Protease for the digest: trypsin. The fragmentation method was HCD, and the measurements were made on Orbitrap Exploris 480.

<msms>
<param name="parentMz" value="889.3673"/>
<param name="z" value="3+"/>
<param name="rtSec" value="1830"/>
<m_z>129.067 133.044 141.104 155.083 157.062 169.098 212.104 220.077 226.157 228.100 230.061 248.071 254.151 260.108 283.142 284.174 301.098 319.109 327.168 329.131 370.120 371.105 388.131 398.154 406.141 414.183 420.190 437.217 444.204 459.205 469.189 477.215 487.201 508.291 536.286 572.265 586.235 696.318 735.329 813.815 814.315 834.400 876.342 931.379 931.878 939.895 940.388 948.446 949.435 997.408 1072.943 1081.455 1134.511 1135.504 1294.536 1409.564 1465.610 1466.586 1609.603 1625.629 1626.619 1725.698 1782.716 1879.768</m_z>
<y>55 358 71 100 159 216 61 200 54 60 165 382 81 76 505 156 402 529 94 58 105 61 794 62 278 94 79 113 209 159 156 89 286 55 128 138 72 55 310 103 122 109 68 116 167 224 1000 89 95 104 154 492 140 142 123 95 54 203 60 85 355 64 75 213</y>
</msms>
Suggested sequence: C(cam)SASVPANPGVC(cam)GN(deam)C(cam)GENVYQC(cam)HK
How sure: 0.98
Modifications: carbamidomethylation on C1, carbamidomethylation on C12, deamidation on N14, carbamidomethylation on C15 and carbamidomethylation on C22 | Calculated mass: 2665.0778 Da | Stretches of unproven order: C1-S2, P6-A7, G16-E17, H23-K24
Peak labels: 133.044 [a(1)], 141.104 [PA-CO internal], 155.083 [PG internal], 169.098 [PA internal], 212.104 [NP internal], 220.077 [a(2)], 230.061 [b(2)-H2O], 248.071 [b(2)], 254.151 [PGV internal], 260.108 [VC(cam) internal], 283.142 [PAN internal], 284.174 [y(2)], 301.098 [b(3)-H2O], 319.109 [b(3)], 388.131 [b(4)-H2O], 406.141 [b(4)], 414.183 [PGVC(cam) internal], 437.217 [PANPG internal], 444.204 [y(3)], 487.201 [b(5)-H2O], 536.286 [PANPGV internal], 572.265 [y(4)], 586.235 [PGVC(cam)GN(deam) internal], 735.329 [y(5)], 813.815 [y(13) 2+], 814.315 [y(13) 2+ M+1], 834.400 [y(6)], 931.379 [y(16)-H2O 2+], 931.878 [y(16)-NH3 2+], 940.388 [y(16) 2+], 948.446 [y(7)], 997.408 [y(17) 2+], 1072.943 [y(19)-NH3 2+], 1081.455 [y(19) 2+], 1134.511 [y(9)], 1294.536 [y(10)], 1409.564 [y(11)], 1466.586 [y(12)], 1609.603 [y(13)-NH3], 1626.619 [y(13)], 1725.698 [y(14)], 1782.716 [y(15)], 1879.768 [y(16)]